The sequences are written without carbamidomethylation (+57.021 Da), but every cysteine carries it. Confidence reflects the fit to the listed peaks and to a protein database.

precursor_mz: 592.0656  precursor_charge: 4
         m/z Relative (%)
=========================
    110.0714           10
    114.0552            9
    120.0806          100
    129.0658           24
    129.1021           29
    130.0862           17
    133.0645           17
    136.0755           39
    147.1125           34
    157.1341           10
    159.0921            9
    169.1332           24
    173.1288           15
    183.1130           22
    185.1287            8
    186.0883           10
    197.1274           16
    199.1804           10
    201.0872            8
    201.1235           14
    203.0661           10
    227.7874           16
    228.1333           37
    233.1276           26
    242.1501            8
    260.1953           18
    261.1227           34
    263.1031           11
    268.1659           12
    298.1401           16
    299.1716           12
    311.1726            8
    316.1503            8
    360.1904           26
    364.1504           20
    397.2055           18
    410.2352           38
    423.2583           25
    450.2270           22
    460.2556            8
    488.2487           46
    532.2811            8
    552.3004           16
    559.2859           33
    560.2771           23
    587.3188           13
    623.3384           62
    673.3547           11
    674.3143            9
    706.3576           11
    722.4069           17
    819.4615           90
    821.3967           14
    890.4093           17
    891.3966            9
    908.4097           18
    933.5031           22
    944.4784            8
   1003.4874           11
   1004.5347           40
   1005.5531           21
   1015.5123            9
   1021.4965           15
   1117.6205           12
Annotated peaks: Imm-F (120.0806); b2+ (129.0658); y1-H2O+ (129.1021); y1-NH3+ (130.0862); Imm-Y (136.0755); y1+ (147.1125); internal LA-CO (157.1341); internal VP-CO (169.1332); internal SL-CO (173.1288); internal SL-H2O (183.1130); internal LA (185.1287); internal AN (186.0883); internal VP (197.1274); internal AE (201.0872); internal SL (201.1235); internal DS (203.0661); b3+ (228.1333); internal PY-CO (233.1276); y2+ (260.1953); internal PY (261.1227); internal FD (263.1031); internal AVP (268.1659); internal DSL-H2O (298.1401); internal VQA (299.1716); internal NPV (311.1726); internal DSL (316.1503); internal VPY (360.1904); internal AEY (364.1504); internal PVAE (397.2055); y7++ (410.2352); y3+ (423.2583); a5+ (460.2556); b5+ (488.2487); y4+ (552.3004); internal PYVQA (559.2859); b6+ (587.3188); y5+ (623.3384); internal PVAEYL (673.3547); internal PYVQAF (706.3576); y6+ (722.4069); y7+ (819.4615); y8+ (933.5031); y9+ (1004.5347); y10+ (1117.6205)
ID: GAVPYVQAFDSLLANPVAEYLK (firm, 99%)
Matched intensity: 80% | Backbone bonds with an ion: 14 of 21 | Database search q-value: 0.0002 | Protein's organism: Mus musculus | Measured neutral mass: 2364.233 Da | Order taken from the database: G1-A2, P4-Y5, Q7-L12

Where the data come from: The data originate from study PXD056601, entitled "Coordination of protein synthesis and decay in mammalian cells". Taxonomy: Mus musculus. Cleaved with trypsin. Spectra were recorded on Orbitrap Exploris 480 using HCD fragmentation.